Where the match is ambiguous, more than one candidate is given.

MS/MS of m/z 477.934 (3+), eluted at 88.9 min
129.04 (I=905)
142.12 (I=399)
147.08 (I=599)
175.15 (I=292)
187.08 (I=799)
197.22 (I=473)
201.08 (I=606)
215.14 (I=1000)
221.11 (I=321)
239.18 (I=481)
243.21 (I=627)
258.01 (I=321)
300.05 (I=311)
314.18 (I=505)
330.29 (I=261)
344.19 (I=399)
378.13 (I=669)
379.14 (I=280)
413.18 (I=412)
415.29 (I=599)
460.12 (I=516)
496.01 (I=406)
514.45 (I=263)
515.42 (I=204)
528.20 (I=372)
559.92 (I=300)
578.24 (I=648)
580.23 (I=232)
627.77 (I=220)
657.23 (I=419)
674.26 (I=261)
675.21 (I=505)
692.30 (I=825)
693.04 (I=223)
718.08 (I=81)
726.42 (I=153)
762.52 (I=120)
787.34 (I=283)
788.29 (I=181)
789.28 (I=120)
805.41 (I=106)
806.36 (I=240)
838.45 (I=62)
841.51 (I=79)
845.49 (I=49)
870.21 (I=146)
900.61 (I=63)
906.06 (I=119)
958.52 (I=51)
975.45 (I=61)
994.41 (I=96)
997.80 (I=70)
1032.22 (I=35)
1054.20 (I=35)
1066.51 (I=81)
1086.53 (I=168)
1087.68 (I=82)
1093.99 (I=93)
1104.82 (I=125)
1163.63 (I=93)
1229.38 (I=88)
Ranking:
1. ITLEAVLNTVCQK (99%)
Mods: none
Formula: C62H110N16O20S
Calculated monoisotopic mass: 1430.7803 Da
Explained intensity: 45%
Cleavages seen: 8 of 12
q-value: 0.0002
From protein: Zinc finger CCHC domain-containing protein 17 (zcchc17.L, A0A1L8HE75)
Peak labels:
ion	m/z
y1	147.08
y3	378.13
y4 2+	239.18
y5	578.24
y6	692.30
y7	805.41
y9	975.45
b2	215.14
b6 2+	314.18
y1-H2O	129.04
y6-H2O	674.26
y7-H2O	787.34
y9-NH3	958.52
y10-H2O	1086.53
a2	187.08
a3	300.05
b5 or b10 2+	528.20
y7-H2O M+1	788.29
y10-H2O M+1	1087.68

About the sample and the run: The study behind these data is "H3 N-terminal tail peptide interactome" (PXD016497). Species: Xenopus laevis. Sample details: material: egg extract; extract: biotinylated H3.3 N-terminal tail peptide pull-down, streptavidin beads. The digesting enzyme was trypsin. Spectra from Orbitrap Fusion, fragmentation method HCD. MS2 resolution: low (0.5 m/z tolerance).